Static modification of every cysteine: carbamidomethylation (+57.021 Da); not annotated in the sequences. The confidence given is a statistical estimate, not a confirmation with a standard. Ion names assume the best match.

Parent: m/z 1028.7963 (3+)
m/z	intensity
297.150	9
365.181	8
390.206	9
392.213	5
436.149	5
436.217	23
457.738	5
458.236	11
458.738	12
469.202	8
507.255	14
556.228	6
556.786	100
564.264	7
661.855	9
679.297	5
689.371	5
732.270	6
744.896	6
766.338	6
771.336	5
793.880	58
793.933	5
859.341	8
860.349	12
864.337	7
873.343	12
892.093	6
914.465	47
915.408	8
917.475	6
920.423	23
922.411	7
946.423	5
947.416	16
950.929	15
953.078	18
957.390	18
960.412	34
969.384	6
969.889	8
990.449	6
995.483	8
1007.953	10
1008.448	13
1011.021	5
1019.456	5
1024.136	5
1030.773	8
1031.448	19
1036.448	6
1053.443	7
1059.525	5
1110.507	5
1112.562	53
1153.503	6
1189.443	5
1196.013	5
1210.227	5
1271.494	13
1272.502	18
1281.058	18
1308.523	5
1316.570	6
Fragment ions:
  390.206 y3
  914.465 y8
  457.738 y8++
  1112.562 y10
  556.786 y10++
  661.855 y12++
  793.880 y14++
  922.411 y16++
  950.929 y17++
  1007.953 y18++
  1281.058 y24++
  1316.570 y25++
  953.078 y28+++
  744.896 y14-H3PO4++
  365.181 b4-NH3
  436.217 b5-NH3
  507.255 b6-NH3
  679.297 b8-NH3
  766.338 b9-NH3
  1053.443 b12-NH3
  469.202 internal PGAAGD
  1008.448 y18++ iso1
Proposed sequence: QVPGAAGDSSEANGPCPS[+79.9663]PIPTPEQGLSQR
Posterior probability: 0.90
Chemical formula: C124H199N38O50PS
Theoretical neutral mass: 3083.3656 Da
Source protein: Paralemmin-3 (PALM3, A6NDB9)
Residues: 172-201
Taxon: Homo sapiens
Precursor neutral mass: 3083.367 Da
Order taken from the database: Q1-V2, P3-A5, G7-A12, P15-C16, P17-S18, P19-I20, P21-T22, P23-L27, S28-R30

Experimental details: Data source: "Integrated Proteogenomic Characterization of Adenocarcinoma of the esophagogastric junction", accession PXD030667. Material from Homo sapiens was analysed. Digestion protease: trypsin. Run on autoflex.